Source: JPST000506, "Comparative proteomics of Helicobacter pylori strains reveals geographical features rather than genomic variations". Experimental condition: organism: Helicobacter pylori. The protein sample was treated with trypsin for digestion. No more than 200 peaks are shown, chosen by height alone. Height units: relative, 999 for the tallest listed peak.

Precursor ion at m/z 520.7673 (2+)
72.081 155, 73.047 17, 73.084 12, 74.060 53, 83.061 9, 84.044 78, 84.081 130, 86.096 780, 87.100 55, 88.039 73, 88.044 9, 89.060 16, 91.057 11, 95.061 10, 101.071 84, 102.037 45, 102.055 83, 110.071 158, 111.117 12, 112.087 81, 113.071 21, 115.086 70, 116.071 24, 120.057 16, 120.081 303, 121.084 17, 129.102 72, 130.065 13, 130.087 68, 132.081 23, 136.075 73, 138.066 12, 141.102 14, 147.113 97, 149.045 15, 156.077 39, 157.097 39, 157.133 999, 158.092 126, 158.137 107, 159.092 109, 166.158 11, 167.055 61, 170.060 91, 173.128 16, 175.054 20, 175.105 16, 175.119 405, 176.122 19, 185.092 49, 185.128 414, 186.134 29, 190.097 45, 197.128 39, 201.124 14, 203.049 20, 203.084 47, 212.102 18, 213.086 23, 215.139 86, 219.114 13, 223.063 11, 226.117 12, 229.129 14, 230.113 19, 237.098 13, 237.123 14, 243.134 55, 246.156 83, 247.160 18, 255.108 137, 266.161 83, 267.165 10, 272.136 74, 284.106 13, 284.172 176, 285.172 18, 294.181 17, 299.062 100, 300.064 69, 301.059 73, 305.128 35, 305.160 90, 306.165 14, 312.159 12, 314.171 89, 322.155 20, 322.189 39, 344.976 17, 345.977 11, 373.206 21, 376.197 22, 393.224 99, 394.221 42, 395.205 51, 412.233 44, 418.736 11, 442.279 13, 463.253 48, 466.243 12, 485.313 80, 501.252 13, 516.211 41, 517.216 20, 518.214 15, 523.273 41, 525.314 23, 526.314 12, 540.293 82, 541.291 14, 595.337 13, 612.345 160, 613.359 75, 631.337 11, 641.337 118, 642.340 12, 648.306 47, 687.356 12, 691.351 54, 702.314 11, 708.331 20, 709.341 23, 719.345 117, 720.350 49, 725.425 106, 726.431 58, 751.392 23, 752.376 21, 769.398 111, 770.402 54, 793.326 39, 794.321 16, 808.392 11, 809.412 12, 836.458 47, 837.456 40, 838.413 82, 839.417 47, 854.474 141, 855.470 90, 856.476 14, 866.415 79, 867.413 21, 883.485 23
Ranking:
- DRQTFAFR, probability 99%
Mods: none | Molecular formula: C46H69N15O13 | Calculated mass: 1039.5199 Da | Cleavages seen: 7 of 7 | Observed mass: 1039.520 Da | Stretches of unproven order: none
Ions assigned: 175.119 is y1, 120.081 is immonium F, 255.108 is b2-NH3, 158.092 is y1-NH3, 641.337 is y5, 719.345 is b6, 769.398 is y6, 393.224 is y3, 305.160 is y2-NH3, 101.071 is immonium Q, 540.293 is y4, 112.087 is immonium R-NH3, 866.415 is b7, 84.044 is immonium Q-NH3, 272.136 is b2, 88.039 is a1, 770.402 is y6 M+1, 691.351 is a6, 74.060 is immonium T, 720.350 is b6 M+1, 463.253 is y7++, 648.306 is b5, 322.189 is y2, 751.392 is y6-H2O, 376.197 is y3-NH3, 867.413 is b7 M+1, 752.376 is y6-NH3, 176.122 is y1 M+1, 121.084 is immonium F M+1, 306.165 is y2-NH3 M+1, 541.291 is y4 M+1, 642.340 is y5 M+1, 702.314 is b6-NH3